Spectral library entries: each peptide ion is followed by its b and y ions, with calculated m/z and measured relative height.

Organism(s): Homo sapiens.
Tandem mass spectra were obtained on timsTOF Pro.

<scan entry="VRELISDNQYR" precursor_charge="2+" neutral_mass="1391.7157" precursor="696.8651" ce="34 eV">
<ions>
  <Peak x="466.241" abundance="100" ann="y3"/>
  <Peak x="580.284" abundance="87" ann="y4"/>
  <Peak x="695.311" abundance="88" ann="y5"/>
  <Peak x="782.343" abundance="48" ann="y6"/>
  <Peak x="813.446" abundance="55" ann="b7"/>
  <Peak x="895.427" abundance="32" ann="y7"/>
  <Peak x="1008.511" abundance="52" ann="y8"/>
</ions>
</scan>

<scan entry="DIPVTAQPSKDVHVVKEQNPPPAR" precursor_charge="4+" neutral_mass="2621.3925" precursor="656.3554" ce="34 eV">
<ions>
  <Peak x="326.171" abundance="64" ann="b3"/>
  <Peak x="326.182" abundance="59" ann="y6++"/>
  <Peak x="440.262" abundance="66" ann="y4"/>
  <Peak x="526.287" abundance="55" ann="b5"/>
  <Peak x="537.314" abundance="55" ann="y5"/>
  <Peak x="568.315" abundance="70" ann="y10++"/>
  <Peak x="617.849" abundance="100" ann="y11++"/>
  <Peak x="651.357" abundance="20" ann="y6"/>
  <Peak x="779.416" abundance="19" ann="y7"/>
  <Peak x="857.473" abundance="89" ann="y15++"/>
  <Peak x="908.458" abundance="9" ann="y8"/>
  <Peak x="909.468" abundance="27" ann="b9"/>
  <Peak x="949.516" abundance="80" ann="y17++"/>
  <Peak x="1037.563" abundance="46" ann="b10"/>
  <Peak x="1135.622" abundance="55" ann="y10"/>
</ions>
</scan>

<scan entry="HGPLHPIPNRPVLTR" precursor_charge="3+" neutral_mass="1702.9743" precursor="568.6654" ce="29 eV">
<ions>
  <Peak x="405.224" abundance="42" ann="b4"/>
  <Peak x="476.788" abundance="49" ann="y8++"/>
  <Peak x="542.283" abundance="55" ann="b5"/>
  <Peak x="581.856" abundance="72" ann="y10++"/>
  <Peak x="585.372" abundance="35" ann="y5"/>
  <Peak x="650.386" abundance="100" ann="y11++"/>
  <Peak x="752.420" abundance="15" ann="b7"/>
  <Peak x="755.454" abundance="84" ann="y13++"/>
  <Peak x="783.965" abundance="64" ann="y14++"/>
  <Peak x="855.516" abundance="15" ann="y7"/>
  <Peak x="952.569" abundance="17" ann="y8"/>
  <Peak x="963.516" abundance="18" ann="b9"/>
  <Peak x="1162.705" abundance="13" ann="y10"/>
</ions>
</scan>

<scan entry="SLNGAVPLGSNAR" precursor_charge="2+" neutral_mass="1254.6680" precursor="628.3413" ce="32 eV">
<ions>
  <Peak x="315.166" abundance="13" ann="b3"/>
  <Peak x="360.199" abundance="17" ann="y3"/>
  <Peak x="443.225" abundance="16" ann="b5"/>
  <Peak x="447.231" abundance="21" ann="y4"/>
  <Peak x="504.252" abundance="31" ann="y5"/>
  <Peak x="542.293" abundance="30" ann="b6"/>
  <Peak x="617.337" abundance="26" ann="y6"/>
  <Peak x="714.389" abundance="100" ann="y7"/>
  <Peak x="813.458" abundance="18" ann="y8"/>
  <Peak x="896.484" abundance="12" ann="b10"/>
  <Peak x="941.516" abundance="18" ann="y10"/>
  <Peak x="1010.527" abundance="14" ann="b11"/>
  <Peak x="1055.559" abundance="16" ann="y11"/>
</ions>
</scan>

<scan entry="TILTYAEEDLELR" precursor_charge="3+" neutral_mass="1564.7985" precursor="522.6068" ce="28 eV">
<ions>
  <Peak x="288.203" abundance="52" ann="y2"/>
  <Peak x="328.223" abundance="63" ann="b3"/>
  <Peak x="429.271" abundance="69" ann="b4"/>
  <Peak x="530.330" abundance="49" ann="y4"/>
  <Peak x="645.357" abundance="83" ann="y5"/>
  <Peak x="663.371" abundance="100" ann="b6"/>
  <Peak x="903.442" abundance="78" ann="y7"/>
  <Peak x="974.479" abundance="45" ann="y8"/>
</ions>
</scan>

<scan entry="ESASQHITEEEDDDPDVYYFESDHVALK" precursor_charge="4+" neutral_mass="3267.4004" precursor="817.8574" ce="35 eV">
<ions>
  <Peak x="217.082" abundance="87" ann="b2"/>
  <Peak x="260.197" abundance="49" ann="y2"/>
  <Peak x="331.234" abundance="51" ann="y3"/>
  <Peak x="385.214" abundance="100" ann="y7++"/>
  <Peak x="427.704" abundance="92" ann="b8++"/>
  <Peak x="503.210" abundance="79" ann="b5"/>
  <Peak x="523.269" abundance="43" ann="y9++"/>
  <Peak x="556.746" abundance="52" ann="b10++"/>
  <Peak x="621.268" abundance="64" ann="b11++"/>
  <Peak x="640.269" abundance="40" ann="b6"/>
  <Peak x="678.781" abundance="55" ann="b12++"/>
  <Peak x="682.388" abundance="14" ann="y6"/>
  <Peak x="686.333" abundance="85" ann="y11++"/>
  <Peak x="735.867" abundance="43" ann="y12++"/>
  <Peak x="753.353" abundance="30" ann="b7"/>
  <Peak x="769.420" abundance="13" ann="y7"/>
  <Peak x="793.380" abundance="54" ann="y13++"/>
  <Peak x="793.808" abundance="46" ann="b14++"/>
  <Peak x="841.907" abundance="38" ann="y14++"/>
  <Peak x="854.400" abundance="31" ann="b8"/>
  <Peak x="898.463" abundance="79" ann="y8"/>
  <Peak x="899.420" abundance="58" ann="y15++"/>
  <Peak x="899.848" abundance="38" ann="b16++"/>
  <Peak x="949.382" abundance="40" ann="b17++"/>
  <Peak x="956.934" abundance="70" ann="y16++"/>
  <Peak x="983.443" abundance="19" ann="b9"/>
  <Peak x="1014.447" abundance="77" ann="y17++"/>
  <Peak x="1045.531" abundance="40" ann="y9"/>
  <Peak x="1143.490" abundance="43" ann="y19++"/>
  <Peak x="1208.595" abundance="34" ann="y10"/>
  <Peak x="1258.535" abundance="66" ann="y21++"/>
  <Peak x="1371.658" abundance="15" ann="y11"/>
</ions>
</scan>

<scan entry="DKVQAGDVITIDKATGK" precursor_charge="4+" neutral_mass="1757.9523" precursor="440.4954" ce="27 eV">
<ions>
  <Peak x="305.182" abundance="48" ann="y3"/>
  <Peak x="376.219" abundance="17" ann="y4"/>
  <Peak x="417.240" abundance="84" ann="y8++"/>
  <Peak x="471.256" abundance="63" ann="b4"/>
  <Peak x="473.782" abundance="65" ann="y9++"/>
  <Peak x="504.314" abundance="100" ann="y5"/>
  <Peak x="599.315" abundance="50" ann="b6"/>
  <Peak x="619.341" abundance="34" ann="y6"/>
  <Peak x="714.342" abundance="22" ann="b7"/>
  <Peak x="732.425" abundance="53" ann="y7"/>
  <Peak x="778.420" abundance="58" ann="b15++"/>
  <Peak x="813.410" abundance="64" ann="b8"/>
  <Peak x="833.473" abundance="42" ann="y8"/>
</ions>
</scan>

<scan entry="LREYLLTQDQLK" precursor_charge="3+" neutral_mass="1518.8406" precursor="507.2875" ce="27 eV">
<ions>
  <Peak x="366.698" abundance="93" ann="y6++"/>
  <Peak x="399.235" abundance="56" ann="b3"/>
  <Peak x="503.282" abundance="64" ann="y4"/>
  <Peak x="561.314" abundance="63" ann="y9++"/>
  <Peak x="562.298" abundance="83" ann="b4"/>
  <Peak x="631.341" abundance="100" ann="y5"/>
  <Peak x="675.382" abundance="42" ann="b5"/>
  <Peak x="732.389" abundance="96" ann="y6"/>
  <Peak x="788.466" abundance="98" ann="b6"/>
  <Peak x="845.473" abundance="36" ann="y7"/>
</ions>
</scan>

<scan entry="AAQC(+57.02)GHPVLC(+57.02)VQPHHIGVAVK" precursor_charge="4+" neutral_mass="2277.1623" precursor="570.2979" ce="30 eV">
<ions>
  <Peak x="246.181" abundance="79" ann="y2"/>
  <Peak x="317.218" abundance="38" ann="y3"/>
  <Peak x="430.759" abundance="79" ann="y8++"/>
  <Peak x="473.308" abundance="52" ann="y5"/>
  <Peak x="479.285" abundance="66" ann="y9++"/>
  <Peak x="586.392" abundance="36" ann="y6"/>
  <Peak x="592.849" abundance="100" ann="y11++"/>
  <Peak x="625.251" abundance="26" ann="b6"/>
  <Peak x="723.451" abundance="23" ann="y7"/>
  <Peak x="821.372" abundance="48" ann="b8"/>
  <Peak x="827.466" abundance="70" ann="y15++"/>
  <Peak x="895.996" abundance="6" ann="y16++"/>
  <Peak x="957.563" abundance="40" ann="y9"/>
  <Peak x="981.483" abundance="68" ann="b18++"/>
</ions>
</scan>

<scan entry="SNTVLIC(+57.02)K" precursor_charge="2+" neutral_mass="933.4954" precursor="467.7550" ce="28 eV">
<ions>
  <Peak x="307.143" abundance="41" ann="y2"/>
  <Peak x="420.228" abundance="30" ann="y3"/>
  <Peak x="515.282" abundance="25" ann="b5"/>
  <Peak x="533.312" abundance="100" ann="y4"/>
  <Peak x="632.380" abundance="33" ann="y5"/>
  <Peak x="733.428" abundance="60" ann="y6"/>
</ions>
</scan>

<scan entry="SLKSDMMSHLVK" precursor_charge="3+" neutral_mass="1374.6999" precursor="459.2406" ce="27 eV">
<ions>
  <Peak x="266.142" abundance="79" ann="b5++"/>
  <Peak x="359.265" abundance="44" ann="y3"/>
  <Peak x="416.250" abundance="83" ann="b4"/>
  <Peak x="496.324" abundance="84" ann="y4"/>
  <Peak x="524.252" abundance="48" ann="y9++"/>
  <Peak x="531.277" abundance="57" ann="b5"/>
  <Peak x="565.770" abundance="55" ann="b10++"/>
  <Peak x="583.356" abundance="100" ann="y5"/>
  <Peak x="588.299" abundance="81" ann="y10++"/>
  <Peak x="662.318" abundance="58" ann="b6"/>
  <Peak x="714.397" abundance="35" ann="y6"/>
  <Peak x="845.437" abundance="46" ann="y7"/>
  <Peak x="880.390" abundance="37" ann="b8"/>
  <Peak x="960.464" abundance="54" ann="y8"/>
  <Peak x="1047.496" abundance="44" ann="y9"/>
</ions>
</scan>

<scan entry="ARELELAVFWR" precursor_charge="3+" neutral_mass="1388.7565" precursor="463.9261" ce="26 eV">
<ions>
  <Peak x="357.188" abundance="40" ann="b3"/>
  <Peak x="361.198" abundance="38" ann="y2"/>
  <Peak x="470.272" abundance="30" ann="b4"/>
  <Peak x="508.267" abundance="60" ann="y3"/>
  <Peak x="515.290" abundance="52" ann="b9++"/>
  <Peak x="599.315" abundance="100" ann="b5"/>
  <Peak x="607.335" abundance="88" ann="y4"/>
  <Peak x="608.330" abundance="40" ann="b10++"/>
  <Peak x="678.372" abundance="41" ann="y5"/>
  <Peak x="712.399" abundance="34" ann="b6"/>
  <Peak x="783.436" abundance="31" ann="b7"/>
  <Peak x="791.456" abundance="35" ann="y6"/>
</ions>
</scan>

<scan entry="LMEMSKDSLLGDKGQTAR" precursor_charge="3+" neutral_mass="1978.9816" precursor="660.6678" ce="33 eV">
<ions>
  <Peak x="347.204" abundance="76" ann="y3"/>
  <Peak x="374.174" abundance="46" ann="b3"/>
  <Peak x="418.188" abundance="99" ann="b7++"/>
  <Peak x="473.259" abundance="22" ann="y9++"/>
  <Peak x="505.215" abundance="63" ann="b4"/>
  <Peak x="532.284" abundance="41" ann="y5"/>
  <Peak x="592.247" abundance="21" ann="b5"/>
  <Peak x="660.379" abundance="45" ann="y6"/>
  <Peak x="660.812" abundance="59" ann="b12++"/>
  <Peak x="694.878" abundance="59" ann="y13++"/>
  <Peak x="720.342" abundance="45" ann="b6"/>
  <Peak x="738.394" abundance="69" ann="y14++"/>
  <Peak x="775.406" abundance="50" ann="y7"/>
  <Peak x="803.914" abundance="61" ann="y15++"/>
  <Peak x="832.427" abundance="53" ann="y8"/>
  <Peak x="868.436" abundance="100" ann="y16++"/>
  <Peak x="922.401" abundance="55" ann="b8"/>
  <Peak x="933.956" abundance="53" ann="y17++"/>
  <Peak x="945.511" abundance="47" ann="y9"/>
  <Peak x="1058.595" abundance="58" ann="y10"/>
  <Peak x="1145.627" abundance="7" ann="y11"/>
  <Peak x="1260.654" abundance="33" ann="y12"/>
</ions>
</scan>

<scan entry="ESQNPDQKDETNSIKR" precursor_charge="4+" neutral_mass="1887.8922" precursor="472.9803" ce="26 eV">
<ions>
  <Peak x="252.169" abundance="92" ann="y4++"/>
  <Peak x="416.298" abundance="56" ann="y3"/>
  <Peak x="481.749" abundance="100" ann="y8++"/>
  <Peak x="503.330" abundance="49" ann="y4"/>
  <Peak x="545.796" abundance="86" ann="y9++"/>
  <Peak x="609.826" abundance="70" ann="y10++"/>
  <Peak x="617.373" abundance="43" ann="y5"/>
  <Peak x="667.339" abundance="43" ann="y11++"/>
  <Peak x="715.865" abundance="11" ann="y12++"/>
  <Peak x="718.421" abundance="62" ann="y6"/>
  <Peak x="847.463" abundance="37" ann="y7"/>
  <Peak x="962.490" abundance="44" ann="y8"/>
</ions>
</scan>